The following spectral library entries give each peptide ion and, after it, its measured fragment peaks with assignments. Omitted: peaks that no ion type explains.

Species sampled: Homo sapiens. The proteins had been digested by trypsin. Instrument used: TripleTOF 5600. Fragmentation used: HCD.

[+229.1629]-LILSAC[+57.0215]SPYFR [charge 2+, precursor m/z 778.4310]
productMz=120.081, i=16, annotation=imm. F; productMz=133.043, i=6, annotation=imm. C(cam); productMz=136.076, i=8, annotation=imm. Y;
productMz=157.097, i=3, annotation=SP-CO internal; productMz=158.093, i=8, annotation=y1-NH3; productMz=175.119, i=27, annotation=y1;
productMz=185.093, i=3, annotation=SP internal; productMz=199.181, i=4, annotation=IL-CO internal; productMz=227.176, i=4, annotation=IL internal;
productMz=230.171, i=100, annotation=whole tag; productMz=233.129, i=15, annotation=PY-CO internal; productMz=261.124, i=15, annotation=PY internal;
productMz=305.162, i=13, annotation=y2-NH3; productMz=315.260, i=28, annotation=a1; productMz=319.108, i=4, annotation=SAC[+57.0215] internal;
productMz=322.189, i=4, annotation=y2; productMz=343.255, i=46, annotation=b1; productMz=348.157, i=4, annotation=SPY internal;
productMz=408.191, i=4, annotation=PYF internal; productMz=428.343, i=5, annotation=a2; productMz=456.339, i=21, annotation=b2;
productMz=468.228, i=5, annotation=y3-NH3; productMz=565.277, i=16, annotation=y4-NH3; productMz=569.424, i=17, annotation=b3;
productMz=582.305, i=13, annotation=y4; productMz=638.446, i=5, annotation=b4-H2O; productMz=656.453, i=15, annotation=b4;
productMz=669.339, i=5, annotation=y5; productMz=699.498, i=4, annotation=a5; productMz=709.483, i=4, annotation=b5-H2O;
productMz=727.493, i=9, annotation=b5; productMz=859.527, i=5, annotation=a6; productMz=887.521, i=7, annotation=b6;
productMz=900.403, i=4, annotation=y7; productMz=956.543, i=3, annotation=b7-H2O; productMz=974.549, i=6, annotation=b7;
productMz=987.433, i=9, annotation=y8; productMz=1100.516, i=10, annotation=y9; productMz=1213.598, i=10, annotation=y10
Est. probability: 99%

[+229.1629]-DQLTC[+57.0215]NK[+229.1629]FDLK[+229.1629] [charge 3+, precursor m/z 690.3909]
productMz=120.080, i=7, annotation=imm. F; productMz=230.170, i=100, annotation=whole tag; productMz=345.197, i=18, annotation=b1;
productMz=376.276, i=24, annotation=y1; productMz=445.262, i=6, annotation=a2; productMz=473.257, i=14, annotation=b2;
productMz=489.360, i=16, annotation=y2; productMz=558.346, i=5, annotation=a3; productMz=586.341, i=6, annotation=b3;
productMz=604.385, i=4, annotation=y3; productMz=687.389, i=4, annotation=b4; productMz=742.425, i=3, annotation=y8 2+;
productMz=751.457, i=5, annotation=y4; productMz=790.910, i=5, annotation=b9 2+; productMz=847.423, i=3, annotation=b5;
productMz=961.466, i=4, annotation=b6
Est. probability: 90%

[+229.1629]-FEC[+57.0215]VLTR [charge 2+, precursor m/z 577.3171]
productMz=112.087, i=5, annotation=imm. R-NH3; productMz=120.081, i=12, annotation=imm. F; productMz=133.043, i=7, annotation=imm. C(cam);
productMz=158.093, i=14, annotation=y1-NH3; productMz=175.119, i=55, annotation=y1; productMz=230.171, i=100, annotation=whole tag;
productMz=259.141, i=13, annotation=y2-NH3; productMz=276.168, i=6, annotation=y2; productMz=349.245, i=8, annotation=a1;
productMz=371.140, i=5, annotation=EC[+57.0215]V-H2O internal; productMz=372.225, i=5, annotation=y3-NH3; productMz=377.238, i=10, annotation=b1;
productMz=389.150, i=5, annotation=EC[+57.0215]V internal; productMz=478.287, i=5, annotation=a2; productMz=488.319, i=4, annotation=y4;
productMz=506.283, i=27, annotation=b2; productMz=638.317, i=15, annotation=a3; productMz=648.354, i=15, annotation=y5;
productMz=666.312, i=53, annotation=b3; productMz=737.384, i=19, annotation=a4; productMz=765.379, i=30, annotation=b4;
productMz=777.391, i=10, annotation=y6; productMz=878.463, i=10, annotation=b5
Est. probability: 99%

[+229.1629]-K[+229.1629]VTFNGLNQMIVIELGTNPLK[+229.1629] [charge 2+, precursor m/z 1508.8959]
productMz=213.160, i=4, annotation=IV internal; productMz=230.170, i=100, annotation=whole tag; productMz=243.107, i=6, annotation=NQ internal;
productMz=376.276, i=61, annotation=y1; productMz=559.435, i=20, annotation=a1; productMz=586.415, i=80, annotation=y3;
productMz=587.426, i=81, annotation=b1; productMz=658.504, i=16, annotation=a2; productMz=683.433, i=9, annotation=y4-NH3;
productMz=686.500, i=23, annotation=b2; productMz=700.458, i=17, annotation=y4; productMz=759.547, i=7, annotation=a3;
productMz=787.544, i=17, annotation=b3; productMz=796.460, i=12, annotation=b10 2+; productMz=796.966, i=15, annotation=b10 2+ isotope;
productMz=801.505, i=7, annotation=y5; productMz=853.004, i=8, annotation=b11 2+; productMz=858.526, i=15, annotation=y6;
productMz=934.623, i=7, annotation=b4; productMz=1048.650, i=14, annotation=b5; productMz=1105.676, i=16, annotation=b6;
productMz=1218.774, i=8, annotation=b7; productMz=1332.806, i=7, annotation=b8; productMz=1333.800, i=8, annotation=b8 isotope;
productMz=1460.855, i=11, annotation=b9; productMz=1591.918, i=8, annotation=b10
Est. probability: 99%

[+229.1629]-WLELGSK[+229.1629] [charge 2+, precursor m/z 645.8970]
productMz=159.092, i=5, annotation=imm. W; productMz=230.171, i=100, annotation=whole tag; productMz=376.277, i=19, annotation=y1;
productMz=388.256, i=13, annotation=a1; productMz=416.251, i=25, annotation=b1; productMz=463.309, i=7, annotation=y2;
productMz=501.340, i=3, annotation=a2; productMz=520.330, i=16, annotation=y3; productMz=529.335, i=14, annotation=b2;
productMz=630.383, i=5, annotation=a3; productMz=633.414, i=15, annotation=y4; productMz=658.378, i=22, annotation=b3;
productMz=744.448, i=3, annotation=y5-H2O; productMz=762.458, i=9, annotation=y5; productMz=771.463, i=5, annotation=b4;
productMz=828.484, i=4, annotation=b5; productMz=875.539, i=12, annotation=y6
Est. probability: 99%